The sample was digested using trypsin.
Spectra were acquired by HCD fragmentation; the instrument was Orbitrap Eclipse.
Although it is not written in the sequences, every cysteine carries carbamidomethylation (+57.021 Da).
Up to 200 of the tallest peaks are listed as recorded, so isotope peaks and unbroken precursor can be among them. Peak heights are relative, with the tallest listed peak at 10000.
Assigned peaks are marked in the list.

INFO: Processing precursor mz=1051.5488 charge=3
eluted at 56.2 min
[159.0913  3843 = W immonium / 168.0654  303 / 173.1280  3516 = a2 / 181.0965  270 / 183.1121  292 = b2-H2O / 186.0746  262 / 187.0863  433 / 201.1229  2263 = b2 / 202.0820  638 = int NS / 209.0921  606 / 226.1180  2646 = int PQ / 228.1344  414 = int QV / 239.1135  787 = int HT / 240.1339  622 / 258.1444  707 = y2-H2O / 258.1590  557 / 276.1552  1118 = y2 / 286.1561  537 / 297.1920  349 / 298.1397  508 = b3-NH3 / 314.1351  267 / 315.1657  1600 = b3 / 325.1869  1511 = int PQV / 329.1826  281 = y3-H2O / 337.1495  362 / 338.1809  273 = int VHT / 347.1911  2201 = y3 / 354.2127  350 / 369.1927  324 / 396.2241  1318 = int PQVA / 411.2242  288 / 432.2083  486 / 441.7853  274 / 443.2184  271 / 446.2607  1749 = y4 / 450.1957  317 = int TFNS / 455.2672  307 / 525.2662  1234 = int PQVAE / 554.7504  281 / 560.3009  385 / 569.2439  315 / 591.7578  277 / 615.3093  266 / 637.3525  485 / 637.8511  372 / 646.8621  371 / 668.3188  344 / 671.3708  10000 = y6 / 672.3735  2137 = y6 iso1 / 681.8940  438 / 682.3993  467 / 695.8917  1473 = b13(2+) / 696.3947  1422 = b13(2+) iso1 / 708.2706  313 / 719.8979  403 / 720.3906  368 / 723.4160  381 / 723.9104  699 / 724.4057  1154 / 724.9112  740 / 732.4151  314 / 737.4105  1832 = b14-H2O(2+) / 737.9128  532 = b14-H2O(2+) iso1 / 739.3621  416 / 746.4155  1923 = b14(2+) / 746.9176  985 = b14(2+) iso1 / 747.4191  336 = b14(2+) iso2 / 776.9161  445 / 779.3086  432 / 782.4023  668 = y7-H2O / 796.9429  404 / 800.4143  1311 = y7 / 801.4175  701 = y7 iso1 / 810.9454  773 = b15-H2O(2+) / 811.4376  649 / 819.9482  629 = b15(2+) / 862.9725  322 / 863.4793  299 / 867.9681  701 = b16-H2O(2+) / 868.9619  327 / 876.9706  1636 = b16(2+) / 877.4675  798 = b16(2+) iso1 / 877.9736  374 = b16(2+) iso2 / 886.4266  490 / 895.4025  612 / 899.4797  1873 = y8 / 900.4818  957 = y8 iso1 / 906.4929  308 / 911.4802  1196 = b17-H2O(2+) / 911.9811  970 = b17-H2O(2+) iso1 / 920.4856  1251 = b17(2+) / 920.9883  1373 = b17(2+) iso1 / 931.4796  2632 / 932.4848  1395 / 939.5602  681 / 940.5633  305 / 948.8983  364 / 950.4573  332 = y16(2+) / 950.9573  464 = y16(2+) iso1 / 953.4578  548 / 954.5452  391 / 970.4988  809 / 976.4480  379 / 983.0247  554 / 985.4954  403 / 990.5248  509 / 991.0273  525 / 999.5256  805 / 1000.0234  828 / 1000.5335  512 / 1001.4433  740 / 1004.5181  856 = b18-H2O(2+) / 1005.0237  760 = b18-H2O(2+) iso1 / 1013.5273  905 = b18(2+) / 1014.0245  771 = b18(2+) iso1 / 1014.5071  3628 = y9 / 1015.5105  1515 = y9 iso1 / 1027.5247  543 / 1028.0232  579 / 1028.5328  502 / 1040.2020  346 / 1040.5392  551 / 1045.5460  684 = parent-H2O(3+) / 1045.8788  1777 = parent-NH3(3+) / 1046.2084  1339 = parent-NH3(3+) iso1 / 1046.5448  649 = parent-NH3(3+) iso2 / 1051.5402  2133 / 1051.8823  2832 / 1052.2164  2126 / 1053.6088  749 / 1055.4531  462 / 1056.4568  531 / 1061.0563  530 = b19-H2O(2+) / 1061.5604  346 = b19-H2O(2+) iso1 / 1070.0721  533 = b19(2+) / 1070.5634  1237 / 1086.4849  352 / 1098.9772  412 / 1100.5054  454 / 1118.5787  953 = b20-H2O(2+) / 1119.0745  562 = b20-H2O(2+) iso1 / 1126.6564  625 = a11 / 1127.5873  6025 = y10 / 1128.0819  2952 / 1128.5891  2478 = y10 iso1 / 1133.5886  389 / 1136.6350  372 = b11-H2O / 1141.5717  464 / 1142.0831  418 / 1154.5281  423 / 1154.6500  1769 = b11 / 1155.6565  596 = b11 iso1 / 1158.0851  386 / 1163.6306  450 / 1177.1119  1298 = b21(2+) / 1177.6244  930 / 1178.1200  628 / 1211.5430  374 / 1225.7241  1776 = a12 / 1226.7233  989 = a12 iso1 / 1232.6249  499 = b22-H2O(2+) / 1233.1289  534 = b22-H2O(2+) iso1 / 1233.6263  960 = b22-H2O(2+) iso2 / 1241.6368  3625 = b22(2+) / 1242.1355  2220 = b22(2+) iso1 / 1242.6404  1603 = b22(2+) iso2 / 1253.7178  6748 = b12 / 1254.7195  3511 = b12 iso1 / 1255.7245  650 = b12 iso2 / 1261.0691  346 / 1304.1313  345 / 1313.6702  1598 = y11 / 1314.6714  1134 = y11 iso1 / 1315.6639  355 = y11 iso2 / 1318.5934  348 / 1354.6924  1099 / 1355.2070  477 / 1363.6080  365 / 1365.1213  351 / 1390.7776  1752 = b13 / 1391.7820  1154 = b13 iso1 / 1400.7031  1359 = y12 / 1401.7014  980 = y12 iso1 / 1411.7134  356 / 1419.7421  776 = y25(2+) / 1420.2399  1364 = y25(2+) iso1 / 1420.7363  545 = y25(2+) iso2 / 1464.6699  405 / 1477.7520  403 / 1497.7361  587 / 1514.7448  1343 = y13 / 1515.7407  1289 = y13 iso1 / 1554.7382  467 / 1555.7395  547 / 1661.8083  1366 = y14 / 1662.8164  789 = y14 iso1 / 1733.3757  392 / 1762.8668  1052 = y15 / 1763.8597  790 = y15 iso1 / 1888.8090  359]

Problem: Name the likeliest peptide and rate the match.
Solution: TVNPGITRTTLVHTFNSWLDVEPQVAEK
Est. probability: 99%